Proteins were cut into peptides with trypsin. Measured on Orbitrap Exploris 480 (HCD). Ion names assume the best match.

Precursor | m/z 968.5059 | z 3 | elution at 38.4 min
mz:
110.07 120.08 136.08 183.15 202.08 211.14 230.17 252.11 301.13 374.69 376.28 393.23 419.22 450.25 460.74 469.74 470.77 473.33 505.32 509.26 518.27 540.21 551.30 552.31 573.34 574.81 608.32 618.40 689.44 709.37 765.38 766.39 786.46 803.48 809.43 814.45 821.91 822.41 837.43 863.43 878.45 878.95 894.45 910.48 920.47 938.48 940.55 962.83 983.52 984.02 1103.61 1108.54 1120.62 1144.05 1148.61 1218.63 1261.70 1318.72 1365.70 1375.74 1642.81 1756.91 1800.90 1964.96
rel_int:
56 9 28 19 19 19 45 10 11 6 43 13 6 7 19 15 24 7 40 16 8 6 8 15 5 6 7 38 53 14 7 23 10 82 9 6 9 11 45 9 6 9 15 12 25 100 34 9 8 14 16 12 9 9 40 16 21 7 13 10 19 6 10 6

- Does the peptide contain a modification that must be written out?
  Yes, a TMT 6/10/11-plex tag on the N-terminus and a TMT 6/10/11-plex tag on K23.

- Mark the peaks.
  {"110.07": "H immonium", "120.08": "F immonium", "136.08": "Y immonium", "183.15": "int PL-28", "211.14": "int PL", "230.17": "whole tag", "252.11": "int HN", "301.13": "int YH", "376.28": "y1", "393.23": "b1", "450.25": "b2", "470.77": "y6^2", "505.32": "y2", "551.30": "b3", "552.31": "y7^2", "608.32": "b4", "618.40": "y3", "689.44": "y4", "709.37": "b5", "766.39": "b6", "786.46": "y5-17", "803.48": "y5", "809.43": "a7", "821.91": "y12^2", "822.41": "y12^2+i", "837.43": "b7", "878.45": "y13^2", "878.95": "y13^2+i", "910.48": "a8", "920.47": "b8-18", "938.48": "b8", "940.55": "y6", "962.83": "p-17^3", "983.52": "y15^2", "984.02": "y15^2+i", "1103.61": "y7", "1120.62": "a10", "1148.61": "b10", "1218.63": "y8", "1261.70": "b11", "1318.72": "b12", "1365.70": "y9", "1375.74": "b13", "1642.81": "y12", "1800.90": "b16"}

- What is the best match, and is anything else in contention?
  (+229.16)-YGTGTGATPLIGGYFDYHNALEK(+229.16) [confident]

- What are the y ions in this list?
  y1, y2, y3, y4, y5, y6, y7, y8, y9, y12, y13 and y15.